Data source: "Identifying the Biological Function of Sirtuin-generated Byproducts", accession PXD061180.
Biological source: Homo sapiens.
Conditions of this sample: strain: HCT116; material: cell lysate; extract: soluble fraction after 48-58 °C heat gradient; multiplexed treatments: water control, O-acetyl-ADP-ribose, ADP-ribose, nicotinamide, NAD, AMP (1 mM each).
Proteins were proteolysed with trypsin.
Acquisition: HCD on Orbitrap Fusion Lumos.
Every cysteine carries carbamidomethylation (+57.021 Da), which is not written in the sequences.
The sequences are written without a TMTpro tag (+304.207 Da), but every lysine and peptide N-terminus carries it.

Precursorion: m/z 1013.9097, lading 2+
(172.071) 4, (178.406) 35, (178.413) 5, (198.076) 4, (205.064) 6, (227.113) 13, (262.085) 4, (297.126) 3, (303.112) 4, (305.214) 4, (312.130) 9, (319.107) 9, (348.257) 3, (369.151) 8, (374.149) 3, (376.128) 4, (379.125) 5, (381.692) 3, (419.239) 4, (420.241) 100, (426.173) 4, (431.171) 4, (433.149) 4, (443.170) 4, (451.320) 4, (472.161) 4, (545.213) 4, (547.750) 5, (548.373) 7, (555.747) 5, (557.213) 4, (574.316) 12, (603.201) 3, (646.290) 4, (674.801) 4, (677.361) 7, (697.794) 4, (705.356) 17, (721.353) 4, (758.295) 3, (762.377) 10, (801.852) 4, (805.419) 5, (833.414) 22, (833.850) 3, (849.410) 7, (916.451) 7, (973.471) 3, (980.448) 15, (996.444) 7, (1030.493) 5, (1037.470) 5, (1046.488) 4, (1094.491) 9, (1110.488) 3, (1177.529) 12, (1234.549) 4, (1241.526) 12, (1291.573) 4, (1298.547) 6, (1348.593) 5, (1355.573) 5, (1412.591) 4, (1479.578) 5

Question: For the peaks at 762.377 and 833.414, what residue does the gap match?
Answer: The gap is 71.037, which matches alanine (A), residue mass 71.037.

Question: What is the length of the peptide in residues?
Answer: 19 residues in total.

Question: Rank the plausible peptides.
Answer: DPGMGAM(diox)GGMGGGM(ox)GGGMF - good, 85% or DPGMGAM(diox)GGMGGGMGGGM(ox)F - speculative, 5%
The doubt is over which residue is modified.

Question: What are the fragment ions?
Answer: int. GGG 172.071, int. GGM(ox) 262.085, y2 297.126, int. GGMG 303.112, cleaved tag 305.214, int. GGGM(ox) 319.107, b1 420.241, b3 574.316, a4 677.361, b4 705.356, b5 762.377, a6 805.419, b6 833.414, b7 996.444, b9 1110.488, b10 1241.526, b11 1298.547, b12 1355.573, b13 1412.591